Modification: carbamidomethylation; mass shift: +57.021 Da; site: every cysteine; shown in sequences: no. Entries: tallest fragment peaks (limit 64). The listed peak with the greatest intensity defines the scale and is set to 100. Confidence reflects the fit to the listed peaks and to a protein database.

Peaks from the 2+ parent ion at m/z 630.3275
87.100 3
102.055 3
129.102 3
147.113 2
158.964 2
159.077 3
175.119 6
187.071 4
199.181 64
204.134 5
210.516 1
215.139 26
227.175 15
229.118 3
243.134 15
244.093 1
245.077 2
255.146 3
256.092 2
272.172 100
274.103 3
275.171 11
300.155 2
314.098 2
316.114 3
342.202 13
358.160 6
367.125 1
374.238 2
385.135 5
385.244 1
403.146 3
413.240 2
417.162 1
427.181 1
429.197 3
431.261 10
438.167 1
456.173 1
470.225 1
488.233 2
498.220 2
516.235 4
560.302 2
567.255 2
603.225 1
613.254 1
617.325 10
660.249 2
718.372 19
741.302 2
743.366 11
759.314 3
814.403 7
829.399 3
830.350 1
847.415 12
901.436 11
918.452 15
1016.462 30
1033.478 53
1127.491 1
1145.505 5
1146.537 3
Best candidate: LIDAETGEGVAGK, probability 0.99
Modified residues: none; Error: -0.0 ppm; Share of listed intensity explained: 49%; Bond coverage: 11 of 12; Protein: Putative adhesin (NCAV_1344, A0A2K5AS86); Protein positions: 655-667; Organism: Candidatus Nitrosocaldus; Observed mass: 1258.640 Da
Labelled peaks: {"102.055": "immonium E", "129.102": "y1-H2O", "147.113": "y1", "159.077": "int TG", "187.071": "int DA", "199.181": "a2", "204.134": "y2", "227.175": "b2", "229.118": "int ID", "244.093": "int GEG", "275.171": "y3", "300.155": "int IDA", "316.114": "int DAE", "342.202": "b3", "374.238": "y4", "385.244": "a4", "413.240": "b4", "417.162": "int DAET", "429.197": "int IDAE", "431.261": "y5", "560.302": "y6", "617.325": "y7", "718.372": "y8", "829.399": "b8", "847.415": "y9", "918.452": "y10", "1033.478": "y11"}

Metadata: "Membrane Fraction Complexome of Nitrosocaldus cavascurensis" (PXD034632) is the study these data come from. The sample material stems from Candidatus Nitrosocaldus cavascurensis. Sample conditions: material: cell membrane fraction; medium: freshwater medium with 1 mM ammonium chloride and 1 mM pyruvate; setting: bioreactor batch culture at 68 °C, pH 7.0; extract: n-dodecyl-beta-D-maltoside solubilized membrane proteins, blue-native PAGE gel bands. Digestion was done with trypsin. Mass spectrometer used: Q Exactive HF. Peaks come from MaxQuant's processed lists, in which most multiply charged fragments are given as 1+.